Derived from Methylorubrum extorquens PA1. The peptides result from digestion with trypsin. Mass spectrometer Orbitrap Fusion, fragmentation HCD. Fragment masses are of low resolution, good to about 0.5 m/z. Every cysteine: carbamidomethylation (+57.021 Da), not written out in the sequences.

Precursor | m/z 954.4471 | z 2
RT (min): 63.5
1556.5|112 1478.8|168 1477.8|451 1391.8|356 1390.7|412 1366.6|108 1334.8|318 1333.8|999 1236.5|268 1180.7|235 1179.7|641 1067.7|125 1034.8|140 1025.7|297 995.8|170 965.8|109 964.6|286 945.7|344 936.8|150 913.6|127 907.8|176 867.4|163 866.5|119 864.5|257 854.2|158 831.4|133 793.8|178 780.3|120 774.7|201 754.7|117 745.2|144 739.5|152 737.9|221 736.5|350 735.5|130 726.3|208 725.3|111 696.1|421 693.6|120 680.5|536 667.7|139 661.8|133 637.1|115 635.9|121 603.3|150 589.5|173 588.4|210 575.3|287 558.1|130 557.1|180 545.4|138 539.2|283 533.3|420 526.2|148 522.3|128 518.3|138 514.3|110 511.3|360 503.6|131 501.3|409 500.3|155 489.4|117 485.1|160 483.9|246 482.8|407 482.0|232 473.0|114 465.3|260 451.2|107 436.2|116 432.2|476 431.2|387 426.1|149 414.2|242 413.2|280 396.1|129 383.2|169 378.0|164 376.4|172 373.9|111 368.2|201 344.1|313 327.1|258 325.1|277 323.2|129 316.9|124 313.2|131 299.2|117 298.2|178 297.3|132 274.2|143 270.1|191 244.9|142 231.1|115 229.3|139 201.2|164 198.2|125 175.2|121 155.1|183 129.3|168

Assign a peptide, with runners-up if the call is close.
SGSQASGPGPSEWFTGTVR - 0.99

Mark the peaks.
175.2 = y1+, 274.2 = y2+, 413.2 = b5-H2O+, 431.2 = b5+, 432.2 = y4+, 500.3 = b6-H2O+, 501.3 = b6-NH3+, 518.3 = b6+, 533.3 = y5+, 575.3 = b7+, 680.5 = y6+, 696.1 = y13++, 739.5 = y14++, 866.5 = y7+, 913.6 = b11+, 945.7 = precursor-H2O++, 995.8 = y8+, 1179.7 = y10+, 1180.7 = y10+ M+1, 1236.5 = y11+, 1333.8 = y12+, 1334.8 = y12+ M+1, 1390.7 = y13+, 1391.8 = y13+ M+1, 1477.8 = y14+, 1478.8 = y14+ M+1